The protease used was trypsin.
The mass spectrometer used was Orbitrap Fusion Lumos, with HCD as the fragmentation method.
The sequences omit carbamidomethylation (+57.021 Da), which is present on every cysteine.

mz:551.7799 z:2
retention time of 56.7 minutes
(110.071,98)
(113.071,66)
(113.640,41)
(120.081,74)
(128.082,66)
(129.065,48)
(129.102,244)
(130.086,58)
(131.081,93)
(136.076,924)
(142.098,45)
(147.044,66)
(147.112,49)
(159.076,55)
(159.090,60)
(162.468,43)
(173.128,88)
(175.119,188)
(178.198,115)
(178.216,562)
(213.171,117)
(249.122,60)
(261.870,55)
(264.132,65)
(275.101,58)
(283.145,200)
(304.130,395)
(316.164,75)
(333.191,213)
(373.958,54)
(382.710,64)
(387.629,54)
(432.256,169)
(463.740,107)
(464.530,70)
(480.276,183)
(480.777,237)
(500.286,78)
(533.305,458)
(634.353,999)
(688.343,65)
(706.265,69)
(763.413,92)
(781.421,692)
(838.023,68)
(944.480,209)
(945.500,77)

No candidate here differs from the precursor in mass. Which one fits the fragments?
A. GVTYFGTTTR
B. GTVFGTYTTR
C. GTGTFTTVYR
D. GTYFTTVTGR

Selected: D, GTYFTTVTGR. The counts of b and y ions that match are 1 for A, 3 for B, 3 for C and 8 for D.

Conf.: 99%
Peak assignments:
120.081  F immonium
131.081  a2
136.076  Y immonium
159.076  b2
175.119  y1
249.122  int. FT
304.130  b3-18
316.164  y3-17
333.191  y3
432.256  y4
463.740  y8-18^2
533.305  y5
634.353  y6
763.413  y7-18
781.421  y7
944.480  y8